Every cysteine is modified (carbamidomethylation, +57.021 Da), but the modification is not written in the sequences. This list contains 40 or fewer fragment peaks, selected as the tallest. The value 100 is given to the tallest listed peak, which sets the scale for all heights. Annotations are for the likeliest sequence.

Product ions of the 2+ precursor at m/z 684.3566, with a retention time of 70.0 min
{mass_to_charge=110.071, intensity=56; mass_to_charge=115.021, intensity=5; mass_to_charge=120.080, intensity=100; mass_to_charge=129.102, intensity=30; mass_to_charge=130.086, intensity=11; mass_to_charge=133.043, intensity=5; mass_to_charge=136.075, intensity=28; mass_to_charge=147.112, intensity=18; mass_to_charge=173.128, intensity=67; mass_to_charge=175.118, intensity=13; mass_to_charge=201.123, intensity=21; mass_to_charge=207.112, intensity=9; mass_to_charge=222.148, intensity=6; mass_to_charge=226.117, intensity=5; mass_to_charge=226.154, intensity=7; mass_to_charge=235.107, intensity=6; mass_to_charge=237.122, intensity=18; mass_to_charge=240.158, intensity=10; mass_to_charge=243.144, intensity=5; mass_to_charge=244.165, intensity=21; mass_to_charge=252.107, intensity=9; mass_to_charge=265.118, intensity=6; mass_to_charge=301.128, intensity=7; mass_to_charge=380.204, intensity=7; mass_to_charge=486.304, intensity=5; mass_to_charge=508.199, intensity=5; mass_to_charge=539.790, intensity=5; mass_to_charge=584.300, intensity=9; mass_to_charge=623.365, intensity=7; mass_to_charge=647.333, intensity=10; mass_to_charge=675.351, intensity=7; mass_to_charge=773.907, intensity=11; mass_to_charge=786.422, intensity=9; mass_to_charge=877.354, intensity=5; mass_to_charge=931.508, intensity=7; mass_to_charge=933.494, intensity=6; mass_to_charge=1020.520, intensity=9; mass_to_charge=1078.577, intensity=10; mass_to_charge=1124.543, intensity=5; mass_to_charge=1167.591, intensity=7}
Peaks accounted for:
147.112 y1
244.165 y2
486.304 y4
623.365 y5
786.422 y6
933.494 y7
1020.520 y8
1167.591 y9
584.300 y9++
201.123 b2
1124.543 b9
129.102 y1-H2O
130.086 y1-NH3
226.154 y2-H2O
173.128 a2
675.351 parent-H2O++
207.112 internal FS-CO
235.107 internal FS
243.144 internal NK
252.107 internal HN
301.128 internal YH
380.204 internal HNK
110.071 imm H
120.080 imm F
136.075 imm Y
Peptide call: SLFSFYHNKPK (99%)
PTMs: none | Calculated monoisotopic mass: 1366.7034 Da | Precursor error: -3.5 ppm | Backbone bonds with an ion: 8 of 10 | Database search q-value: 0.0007 | Taxon: Homo sapiens

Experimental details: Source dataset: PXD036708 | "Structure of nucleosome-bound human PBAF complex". Sample organism: Homo sapiens. Recorded for this sample: strain: Expi293F; material: purified recombinant PBAF complex bound to acetylated nucleosome; treatment: DSS cross-linking with ADP-BeF3. The peptides come from proteins digested with trypsin. The instrument in this experiment was Q Exactive; ions were fragmented by HCD.